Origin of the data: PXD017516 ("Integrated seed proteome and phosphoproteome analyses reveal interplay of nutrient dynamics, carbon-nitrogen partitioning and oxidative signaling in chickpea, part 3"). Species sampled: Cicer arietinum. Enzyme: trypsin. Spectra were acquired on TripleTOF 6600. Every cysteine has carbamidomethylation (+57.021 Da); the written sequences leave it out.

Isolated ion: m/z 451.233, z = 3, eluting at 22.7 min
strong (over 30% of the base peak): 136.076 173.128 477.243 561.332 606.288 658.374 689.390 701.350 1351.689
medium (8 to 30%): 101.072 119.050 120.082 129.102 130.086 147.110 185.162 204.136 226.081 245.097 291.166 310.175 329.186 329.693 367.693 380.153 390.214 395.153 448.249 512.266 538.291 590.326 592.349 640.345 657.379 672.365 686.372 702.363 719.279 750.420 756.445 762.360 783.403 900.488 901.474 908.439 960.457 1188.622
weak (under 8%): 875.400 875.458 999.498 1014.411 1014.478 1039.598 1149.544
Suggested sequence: YCKPNVIWSGK
Conf.: high, 99%
Runners-up: -
Modified residues: only the fixed ones
Molecular formula: C62H94N16O16S
Calculated mass: 1350.6754 Da
Explained intensity: 29%
Bond coverage: 8 of 10
Protein match: Phosphoserine aminotransferase (LOC101514196, A0A1S2YSZ6)
Protein positions: 181-191
Taxon: Cicer arietinum
Neutral mass: 1350.677 Da
Fragment assignments:
| m/z | ion |
|---|---|
| 147.11 | y1 |
| 204.14 | y2 |
| 291.17 | y3 |
| 477.24 | y4 |
| 590.33 | y5 |
| 689.39 | y6 |
| 900.49 | y8 |
| 1188.62 | y10 |
| 762.36 | b6 |
| 875.46 | b7 |
| 129.10 | y1-H2O |
| 130.09 | y1-NH3 |
| 672.37 | y6-NH3 |
| 136.08 | Imm-Y |